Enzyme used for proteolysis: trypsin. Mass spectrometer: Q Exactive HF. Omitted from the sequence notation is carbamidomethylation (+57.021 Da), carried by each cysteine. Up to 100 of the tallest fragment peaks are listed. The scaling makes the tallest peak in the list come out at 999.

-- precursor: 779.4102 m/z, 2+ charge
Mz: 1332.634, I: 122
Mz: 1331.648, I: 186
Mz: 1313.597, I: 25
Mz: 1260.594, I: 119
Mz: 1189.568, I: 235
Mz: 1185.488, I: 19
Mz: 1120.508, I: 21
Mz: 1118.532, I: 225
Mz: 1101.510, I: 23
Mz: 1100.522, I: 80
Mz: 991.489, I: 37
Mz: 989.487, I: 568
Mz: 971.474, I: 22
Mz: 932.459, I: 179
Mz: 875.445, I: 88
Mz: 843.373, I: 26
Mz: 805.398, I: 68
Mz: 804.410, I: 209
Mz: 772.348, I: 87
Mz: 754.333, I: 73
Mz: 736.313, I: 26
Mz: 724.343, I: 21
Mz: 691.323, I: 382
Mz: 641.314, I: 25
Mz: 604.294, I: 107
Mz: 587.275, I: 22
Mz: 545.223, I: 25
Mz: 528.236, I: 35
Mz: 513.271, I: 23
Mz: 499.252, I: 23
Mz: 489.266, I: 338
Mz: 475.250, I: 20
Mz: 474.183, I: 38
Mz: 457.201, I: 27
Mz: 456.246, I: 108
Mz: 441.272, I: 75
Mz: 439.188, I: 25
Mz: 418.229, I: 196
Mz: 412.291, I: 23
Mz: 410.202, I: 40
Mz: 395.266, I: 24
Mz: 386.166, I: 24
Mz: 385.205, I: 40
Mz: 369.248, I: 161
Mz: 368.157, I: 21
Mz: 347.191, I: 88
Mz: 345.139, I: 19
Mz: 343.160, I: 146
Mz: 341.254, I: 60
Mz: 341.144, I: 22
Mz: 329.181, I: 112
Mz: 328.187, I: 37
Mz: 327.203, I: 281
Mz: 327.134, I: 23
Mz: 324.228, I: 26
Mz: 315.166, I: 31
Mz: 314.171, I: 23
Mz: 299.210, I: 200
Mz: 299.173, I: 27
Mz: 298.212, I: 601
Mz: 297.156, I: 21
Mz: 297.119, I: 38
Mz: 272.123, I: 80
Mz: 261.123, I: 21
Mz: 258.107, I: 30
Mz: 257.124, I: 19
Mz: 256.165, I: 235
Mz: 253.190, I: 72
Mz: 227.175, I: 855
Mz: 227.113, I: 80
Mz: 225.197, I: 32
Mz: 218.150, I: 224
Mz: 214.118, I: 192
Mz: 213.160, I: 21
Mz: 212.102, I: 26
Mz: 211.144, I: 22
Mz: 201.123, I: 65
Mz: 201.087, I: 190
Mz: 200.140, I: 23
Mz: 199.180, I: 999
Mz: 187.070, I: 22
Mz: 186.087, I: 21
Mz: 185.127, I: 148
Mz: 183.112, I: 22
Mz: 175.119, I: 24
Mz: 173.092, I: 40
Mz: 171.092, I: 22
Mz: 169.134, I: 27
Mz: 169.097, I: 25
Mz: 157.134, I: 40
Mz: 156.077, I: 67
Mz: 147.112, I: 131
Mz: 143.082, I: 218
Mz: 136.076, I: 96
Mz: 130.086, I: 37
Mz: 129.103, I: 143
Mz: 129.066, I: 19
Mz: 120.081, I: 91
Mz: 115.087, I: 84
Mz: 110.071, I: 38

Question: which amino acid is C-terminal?
Lysine (K).

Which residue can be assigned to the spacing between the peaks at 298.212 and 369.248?
Spacing 71.036 -> alanine (A), residue mass 71.037.

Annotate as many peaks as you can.
| m/z | ion |
|---|---|
| 147.112 | y1 +K |
| 218.150 | y2 +A |
| 347.191 | y3 +E |
| 418.229 | y4 +A |
| 489.266 | y5 +A |
| 604.294 | y6 +D |
| 691.323 | y7 +S |
| 804.410 | y8 +L |
| 875.445 | y9 +A |
| 932.459 | y10 +G |
| 989.487 | y11 +G |
| 1118.532 | y12 +E |
| 1189.568 | y13 +A |
| 1260.594 | y14 +A |
| 1331.648 | y15 +A |
| 227.175 | b2 +II |
| 298.212 | b3 +A |
| 369.248 | b4 +A |
| 129.103 | y1-H2O |
| 130.086 | y1-NH3 |
| 200.140 | y2-H2O |
| 201.123 | y2-NH3 |
| 329.181 | y3-H2O |
| 971.474 | y11-H2O |
| 1100.522 | y12-H2O |
| 1101.510 | y12-NH3 |
| 199.180 | a2 |
| 341.254 | a4 |
| 115.087 | int(AA-CO) |
| 129.066 | int(GA) |
| 143.082 | int(AA) |
| 157.134 | int(IA-CO) |
| 173.092 | int(AE-CO) |
| 185.127 | int(IA) |
| 186.087 | int(GGA) |
| 187.070 | int(EG) |
| 201.087 | int(AE) |
| 214.118 | int(AAA) |
| 256.165 | int(IAA) |
| 258.107 | int(AEG) |
| 272.123 | int(AAE) |
| 299.173 | int(GGAL) |
| 327.203 | int(IAAA) |
| 343.160 | int(AAAE) |
| 345.139 | int(SDAA) |
| 299.210 | b3 M+1 |
| 1332.634 | y15 M+1 |

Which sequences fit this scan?
1) IIAAAEGGALSDAAEAK, probability 99%

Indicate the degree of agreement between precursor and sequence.
Calculated m/z 779.4096 implies an error of +0.8 ppm.